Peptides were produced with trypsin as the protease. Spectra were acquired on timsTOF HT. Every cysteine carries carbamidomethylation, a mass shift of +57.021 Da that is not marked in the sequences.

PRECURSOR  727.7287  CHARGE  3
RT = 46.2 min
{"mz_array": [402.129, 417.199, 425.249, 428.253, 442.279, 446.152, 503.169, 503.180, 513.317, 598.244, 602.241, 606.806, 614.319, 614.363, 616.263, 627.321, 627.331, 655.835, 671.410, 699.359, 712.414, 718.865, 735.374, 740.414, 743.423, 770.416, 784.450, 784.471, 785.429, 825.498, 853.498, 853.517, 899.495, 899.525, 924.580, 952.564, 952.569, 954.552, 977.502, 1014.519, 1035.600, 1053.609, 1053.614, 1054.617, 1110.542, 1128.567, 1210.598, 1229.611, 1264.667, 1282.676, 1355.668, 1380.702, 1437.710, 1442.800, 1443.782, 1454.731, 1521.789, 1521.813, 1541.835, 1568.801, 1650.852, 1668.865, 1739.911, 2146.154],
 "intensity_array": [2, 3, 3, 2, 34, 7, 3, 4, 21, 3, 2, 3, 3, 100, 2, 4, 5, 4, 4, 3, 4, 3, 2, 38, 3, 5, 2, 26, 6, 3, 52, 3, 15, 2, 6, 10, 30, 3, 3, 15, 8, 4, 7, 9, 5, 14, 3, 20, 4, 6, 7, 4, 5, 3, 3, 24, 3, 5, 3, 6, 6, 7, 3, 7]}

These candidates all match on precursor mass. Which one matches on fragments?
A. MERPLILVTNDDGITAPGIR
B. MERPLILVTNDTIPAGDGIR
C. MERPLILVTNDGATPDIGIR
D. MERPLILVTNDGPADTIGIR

MERPLILVTNDDGITAPGIR, option A.

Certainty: 0.99
Assignments:
- internal NDDG, 402.13
- y4-17, 425.25
- internal LVTN, 428.25
- y4, 442.28
- internal TNDD, 446.15
- y5, 513.32
- y6, 614.36
- b5, 627.33
- y13-18^2+, 655.84
- b12^2+, 699.36
- a6, 712.41
- b13-18^2+, 718.87
- b6, 740.41
- y8, 784.47
- a7, 825.50
- b7, 853.50
- y9, 899.50
- b8, 952.56
- y10, 1014.52
- b9-18, 1035.60
- b9, 1053.61
- b9 M+1, 1054.62
- y11, 1128.57
- y12, 1229.61
- b11-18, 1264.67
- b11, 1282.68
- b13-17, 1437.71
- b13, 1454.73
- b15-18, 1650.85
- b15, 1668.87
- b16, 1739.91